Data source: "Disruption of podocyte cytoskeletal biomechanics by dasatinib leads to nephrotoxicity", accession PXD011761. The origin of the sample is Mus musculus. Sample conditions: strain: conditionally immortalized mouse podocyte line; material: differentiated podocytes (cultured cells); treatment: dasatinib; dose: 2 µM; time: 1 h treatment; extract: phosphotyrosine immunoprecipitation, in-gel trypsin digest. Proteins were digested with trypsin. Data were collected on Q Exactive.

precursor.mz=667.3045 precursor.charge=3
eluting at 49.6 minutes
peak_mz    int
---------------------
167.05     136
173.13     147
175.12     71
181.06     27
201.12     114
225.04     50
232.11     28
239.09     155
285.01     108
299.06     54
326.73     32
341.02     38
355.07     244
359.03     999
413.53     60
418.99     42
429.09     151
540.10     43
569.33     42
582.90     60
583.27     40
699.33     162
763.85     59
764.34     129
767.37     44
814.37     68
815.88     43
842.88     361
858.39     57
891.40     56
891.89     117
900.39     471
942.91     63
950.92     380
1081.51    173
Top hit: VTDGTEC[Carbamidomethyl]RPYSNSVC[Carbamidomethyl]VR
Chance of being right: 99%
Competing matches: none
Modified residues: carbamidomethylation on C7 and carbamidomethylation on C15 | Molecular formula: C80H130N26O30S2 | Error: +1.5 ppm | Cleavages seen: 8 of 16 | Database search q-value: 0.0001 | Order not fixed by the main ion series: C7-R8, P9-V16
Interpreted peaks: 900.39: y15^2, 950.92: y16^2, 842.88: y14^2, 1081.51: y9, 699.33: y11^2, 173.13: a2, 891.89: y15-H2O^2 iso1, 201.12: b2, 175.12: y1, 814.37: y13^2, 763.85: y12^2, 891.40: y15-H2O^2